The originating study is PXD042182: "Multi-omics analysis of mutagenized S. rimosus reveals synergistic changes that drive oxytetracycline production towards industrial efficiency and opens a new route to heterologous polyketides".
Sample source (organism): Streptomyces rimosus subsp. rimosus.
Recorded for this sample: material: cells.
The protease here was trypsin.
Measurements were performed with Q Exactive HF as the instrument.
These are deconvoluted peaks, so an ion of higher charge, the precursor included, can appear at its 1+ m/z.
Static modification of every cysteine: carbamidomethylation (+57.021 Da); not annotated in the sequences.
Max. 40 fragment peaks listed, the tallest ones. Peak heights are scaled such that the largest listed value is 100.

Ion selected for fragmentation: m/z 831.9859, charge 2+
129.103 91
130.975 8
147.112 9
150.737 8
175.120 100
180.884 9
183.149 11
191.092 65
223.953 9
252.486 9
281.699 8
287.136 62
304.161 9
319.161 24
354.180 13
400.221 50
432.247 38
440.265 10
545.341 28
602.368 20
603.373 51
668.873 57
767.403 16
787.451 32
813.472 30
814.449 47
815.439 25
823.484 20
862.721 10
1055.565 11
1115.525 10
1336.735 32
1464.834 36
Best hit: VVKPLAETAGTRPAPR - 0.90
Mods: none | Formula: C73H127N23O21 | Calculated mass: 1661.9577 Da | Precursor error: -0.3 ppm | Share of listed intensity explained: 26% | Bond coverage: 5 of 15 | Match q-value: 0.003 | Protein: Glutamate--cysteine ligase EgtA (gshA, A0ABY3YU79) | Position in protein: 329-344 | Protein's organism: Streptomyces rimosus | Neutral mass: 1661.957 Da
Fragment matches: 175.120: y1 | 440.265: y4 | 668.873: y13²⁺ | 1055.565: y10 | 1336.735: y13 | 1464.834: y14